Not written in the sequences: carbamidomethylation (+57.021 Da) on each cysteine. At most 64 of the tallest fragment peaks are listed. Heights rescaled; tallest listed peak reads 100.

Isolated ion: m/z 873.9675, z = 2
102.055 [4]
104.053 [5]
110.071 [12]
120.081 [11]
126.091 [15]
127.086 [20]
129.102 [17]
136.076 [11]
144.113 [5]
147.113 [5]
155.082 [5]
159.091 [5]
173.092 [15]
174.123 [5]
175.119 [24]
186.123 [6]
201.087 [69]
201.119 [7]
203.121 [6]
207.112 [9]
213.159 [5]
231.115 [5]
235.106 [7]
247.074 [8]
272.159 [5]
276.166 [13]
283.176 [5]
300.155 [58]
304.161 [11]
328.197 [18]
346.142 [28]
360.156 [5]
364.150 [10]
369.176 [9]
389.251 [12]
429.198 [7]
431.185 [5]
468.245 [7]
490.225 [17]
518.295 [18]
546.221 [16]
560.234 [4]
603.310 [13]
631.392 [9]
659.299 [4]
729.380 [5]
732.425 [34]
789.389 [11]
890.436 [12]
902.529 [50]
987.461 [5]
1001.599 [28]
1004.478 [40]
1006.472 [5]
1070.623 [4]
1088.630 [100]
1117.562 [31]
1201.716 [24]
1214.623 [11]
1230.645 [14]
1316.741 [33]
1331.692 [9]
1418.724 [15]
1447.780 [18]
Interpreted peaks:
175.119,y1 +R
276.166,y2 +T
389.251,y3 +I
518.295,y4 +E
732.425,y6 +TI
902.529,y7 +K[+42.0106]
1001.599,y8 +V
1088.630,y9 +S
1201.716,y10 +I
1316.741,y11 +D
1447.780,y12 +M
201.087,b2 +AE
300.155,b3 +V
546.221,b5 +MD
1070.623,y9-H2O
173.092,a2
272.159,a3
203.121,int. VM-CO
231.115,int. VM
247.074,int. MD
346.142,int. VMD
360.156,int. EVM
102.055,imm E
104.053,imm M
126.091,imm K(ac)-NH3
Plausible peptides:
1) AEVMDISVK[+42.0106]TIEITR, 0.99
Formula: C75H131N19O26S | Calculated mass: 1745.9233 Da | Share of listed intensity explained: 59% | Backbone bonds with an ion: 12 of 14 | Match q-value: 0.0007 | Organism: Streptomyces coelicolor | Order not fixed by the main ion series: A1-E2, T10-I11

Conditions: Sample source (organism): Streptomyces coelicolor. Recorded for this sample: strain: M145; material: mycelium cells; medium: TSB with 50 mM glucose; time: log phase, 2 days. Protease: trypsin. Instrument: Q Exactive HF-X, HCD.